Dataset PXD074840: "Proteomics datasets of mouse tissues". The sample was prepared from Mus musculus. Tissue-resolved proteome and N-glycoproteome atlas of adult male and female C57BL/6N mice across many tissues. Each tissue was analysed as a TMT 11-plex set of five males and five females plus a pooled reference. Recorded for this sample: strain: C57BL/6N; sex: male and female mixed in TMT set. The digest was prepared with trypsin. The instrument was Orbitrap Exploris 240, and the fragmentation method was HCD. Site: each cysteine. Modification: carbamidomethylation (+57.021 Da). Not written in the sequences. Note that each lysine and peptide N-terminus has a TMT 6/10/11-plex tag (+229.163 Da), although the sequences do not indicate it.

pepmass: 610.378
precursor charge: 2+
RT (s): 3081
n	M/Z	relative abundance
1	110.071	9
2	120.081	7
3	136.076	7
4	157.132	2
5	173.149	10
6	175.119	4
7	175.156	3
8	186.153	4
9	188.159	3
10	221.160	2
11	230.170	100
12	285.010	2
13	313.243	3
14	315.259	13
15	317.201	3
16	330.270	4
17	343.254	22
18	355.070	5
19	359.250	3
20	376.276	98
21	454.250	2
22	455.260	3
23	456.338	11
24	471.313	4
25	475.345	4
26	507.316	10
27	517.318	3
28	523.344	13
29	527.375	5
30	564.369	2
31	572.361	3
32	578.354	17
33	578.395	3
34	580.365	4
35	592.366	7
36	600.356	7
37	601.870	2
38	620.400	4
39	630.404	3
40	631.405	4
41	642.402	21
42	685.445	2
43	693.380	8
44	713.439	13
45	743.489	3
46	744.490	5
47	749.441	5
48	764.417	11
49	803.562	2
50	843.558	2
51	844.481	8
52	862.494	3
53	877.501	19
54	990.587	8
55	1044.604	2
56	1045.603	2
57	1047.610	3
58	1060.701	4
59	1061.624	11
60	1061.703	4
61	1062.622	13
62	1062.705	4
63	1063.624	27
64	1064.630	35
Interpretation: LLADAMK - 99%
Backbone bonds with an ion: 6 of 6; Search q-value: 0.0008; Precursor neutral mass: 1218.741 Da
Fragment annotation:
  230.170 cleaved tag
  315.259 a1
  343.254 b1
  359.250 y1-NH3
  376.276 y1
  456.338 b2
  507.316 y2
  527.375 b3
  578.354 y3
  601.870 precursor-NH3(2+)
  642.402 b4
  685.445 a5
  693.380 y4
  713.439 b5
  764.417 y5
  844.481 b6
  877.501 y6